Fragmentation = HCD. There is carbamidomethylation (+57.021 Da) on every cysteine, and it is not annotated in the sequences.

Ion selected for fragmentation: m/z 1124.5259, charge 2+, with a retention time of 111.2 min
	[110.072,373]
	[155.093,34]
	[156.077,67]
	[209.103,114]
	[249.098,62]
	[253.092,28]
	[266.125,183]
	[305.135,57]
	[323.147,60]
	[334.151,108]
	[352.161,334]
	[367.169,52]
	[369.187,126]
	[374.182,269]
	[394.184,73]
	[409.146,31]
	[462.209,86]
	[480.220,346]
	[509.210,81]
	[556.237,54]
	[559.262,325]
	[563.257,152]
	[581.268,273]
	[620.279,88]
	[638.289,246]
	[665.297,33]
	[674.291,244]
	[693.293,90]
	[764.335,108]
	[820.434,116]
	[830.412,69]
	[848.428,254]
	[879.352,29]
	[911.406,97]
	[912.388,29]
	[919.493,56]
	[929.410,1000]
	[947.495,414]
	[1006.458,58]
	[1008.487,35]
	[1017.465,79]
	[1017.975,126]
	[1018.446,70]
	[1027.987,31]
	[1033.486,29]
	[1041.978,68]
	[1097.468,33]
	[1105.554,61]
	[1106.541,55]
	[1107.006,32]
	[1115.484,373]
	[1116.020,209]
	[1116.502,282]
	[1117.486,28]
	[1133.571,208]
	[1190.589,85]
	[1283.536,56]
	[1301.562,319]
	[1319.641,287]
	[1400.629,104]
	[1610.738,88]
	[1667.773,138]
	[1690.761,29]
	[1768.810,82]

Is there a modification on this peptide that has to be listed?
Yes. Modification entry: deamidation on N16.

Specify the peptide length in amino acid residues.
21 residues in total.

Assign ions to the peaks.
imm H at 110.07 | internal-HA at 209.10 | internal-DH at 253.09 | internal-HQ at 266.13 | internal-GQH at 323.15 | b3-H2O at 334.15 | b3 at 352.16 | internal-HQT at 367.17 | y3 at 374.18 | internal-GQHA at 394.18 | b4-H2O at 462.21 | b4 at 480.22 | internal-PGTN(deam)GQ at 556.24 | y5 at 559.26 | b5-H2O at 563.26 | b5 at 581.27 | b6-H2O at 620.28 | b6 at 638.29 | y6 at 674.29 | a8 at 820.43 | b8-H2O at 830.41 | b8 at 848.43 | y9-H2O at 911.41 | y9-NH3 at 912.39 | a9 at 919.49 | y9 at 929.41 | b9 at 947.50 | b19++ at 1006.46 | y19-H2O++ at 1008.49 | y19++ at 1017.47 | y19++ M+1 at 1017.98 | b20-NH3++ at 1033.49 | b20++ at 1041.98 | y11-H2O at 1097.47 | y11 at 1115.48 | precursor-NH3++ at 1116.02 | b10 at 1133.57 | b11 at 1190.59 | y12-H2O at 1283.54 | y12 at 1301.56 | b12 at 1319.64 | y13 at 1400.63 | y15 at 1610.74 | y16 at 1667.77 | y17 at 1768.81

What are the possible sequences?
VDHQTGPIVWGEPGTN(deam)GQHAF (confidence 99%)

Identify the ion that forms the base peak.
mz=929.410; ion=y9; description=the last 9 residues (PGTNGQHAF), charge 1+